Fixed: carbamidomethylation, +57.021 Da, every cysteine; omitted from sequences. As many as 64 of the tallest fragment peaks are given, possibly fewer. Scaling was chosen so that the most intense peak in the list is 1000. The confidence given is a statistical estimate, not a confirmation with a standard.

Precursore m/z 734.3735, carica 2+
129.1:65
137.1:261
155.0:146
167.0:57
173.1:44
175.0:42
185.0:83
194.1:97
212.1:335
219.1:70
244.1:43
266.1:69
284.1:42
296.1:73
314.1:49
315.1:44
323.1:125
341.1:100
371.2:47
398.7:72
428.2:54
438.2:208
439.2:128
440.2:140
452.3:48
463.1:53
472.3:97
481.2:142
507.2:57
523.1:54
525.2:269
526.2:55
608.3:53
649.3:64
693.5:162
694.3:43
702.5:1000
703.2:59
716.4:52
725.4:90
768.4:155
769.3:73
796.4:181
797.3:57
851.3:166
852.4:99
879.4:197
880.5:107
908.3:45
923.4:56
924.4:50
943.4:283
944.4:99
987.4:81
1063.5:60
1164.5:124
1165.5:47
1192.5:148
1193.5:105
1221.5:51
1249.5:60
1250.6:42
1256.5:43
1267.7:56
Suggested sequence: ISNR[Label:13C(6)15N(4)]PAFM[Oxidation]PSEGK[Label:13C(6)15N(2)]
Probability: 50%
Runners-up: LSNR[Label:13C(6)15N(4)]PAFM[Oxidation]PSEGK[Label:13C(6)15N(2)] - 50%
Neutral mass: 1466.732 Da
Marked peaks (best match):
155.0: y1
212.1: y2
341.1: y3
428.2: y4
525.2: y5
987.4: y9
1267.7: y11
481.2: b4
649.3: b6
796.4: b7
398.7: b7(2+)
943.4: b8
472.3: b8(2+)
1256.5: b11
137.1: y1-H2O
194.1: y2-H2O
323.1: y3-H2O
507.2: y5-H2O
1249.5: y11-H2O
463.1: b4-H2O
173.1: a2
768.4: a7
725.4: p-H2O(2+)
526.2: y5 13C
797.3: b7 13C
944.4: b8 13C

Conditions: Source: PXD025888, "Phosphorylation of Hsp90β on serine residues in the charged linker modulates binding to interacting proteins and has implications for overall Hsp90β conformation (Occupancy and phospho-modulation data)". Sample organism: Homo sapiens. Analysis was carried out on Orbitrap Fusion. Fragment m/z values are accurate only to about 0.5.